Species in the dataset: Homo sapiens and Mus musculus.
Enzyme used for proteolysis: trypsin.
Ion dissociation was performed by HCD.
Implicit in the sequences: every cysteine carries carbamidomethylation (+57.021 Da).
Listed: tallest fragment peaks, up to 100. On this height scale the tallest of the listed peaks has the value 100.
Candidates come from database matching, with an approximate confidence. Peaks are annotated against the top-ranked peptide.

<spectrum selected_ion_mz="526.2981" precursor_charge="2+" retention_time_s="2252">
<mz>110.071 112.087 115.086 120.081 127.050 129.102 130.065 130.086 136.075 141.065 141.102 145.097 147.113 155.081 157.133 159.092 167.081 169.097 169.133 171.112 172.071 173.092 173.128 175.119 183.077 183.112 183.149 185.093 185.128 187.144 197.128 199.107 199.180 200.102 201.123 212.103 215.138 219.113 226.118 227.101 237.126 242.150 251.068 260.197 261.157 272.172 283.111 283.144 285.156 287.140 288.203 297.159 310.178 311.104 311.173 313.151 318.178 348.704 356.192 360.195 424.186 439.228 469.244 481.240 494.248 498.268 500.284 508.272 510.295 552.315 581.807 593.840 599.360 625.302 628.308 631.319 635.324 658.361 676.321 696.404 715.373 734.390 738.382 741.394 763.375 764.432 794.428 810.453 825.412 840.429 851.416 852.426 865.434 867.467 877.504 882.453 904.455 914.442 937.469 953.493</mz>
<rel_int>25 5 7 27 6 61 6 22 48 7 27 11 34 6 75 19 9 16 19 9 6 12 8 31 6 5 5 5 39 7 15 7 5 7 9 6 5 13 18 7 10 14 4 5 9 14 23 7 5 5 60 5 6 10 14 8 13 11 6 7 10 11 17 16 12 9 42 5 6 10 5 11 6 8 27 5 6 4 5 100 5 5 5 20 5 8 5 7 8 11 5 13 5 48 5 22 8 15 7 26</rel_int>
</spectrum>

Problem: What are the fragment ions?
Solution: 175.119 [y1 +R], 288.203 [y2 +I], 500.284 [y4 +PD], 696.404 [y6 +PV], 348.704 [y6(2+)], 810.453 [y7 +N], 867.467 [y8 +G], 185.128 [b2 +AL], 242.150 [b3 +G], 356.192 [b4 +N], 552.315 [b6 +PV], 157.133 [a2], 285.156 [internal LGN], 311.173 [internal NPV], 112.087 [immonium R-NH3]

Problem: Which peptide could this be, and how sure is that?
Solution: ALGNPVPDIR (0.99)

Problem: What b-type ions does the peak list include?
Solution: b2, b3, b4 and b6.

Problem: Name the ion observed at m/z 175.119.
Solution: The annotation at m/z 175.119 is y1, which stands for the last residue (R), charge 1+.

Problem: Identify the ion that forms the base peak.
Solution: The identity of the m/z 696.404 peak is y6: the last 6 residues (PVPDIR), charge 1+.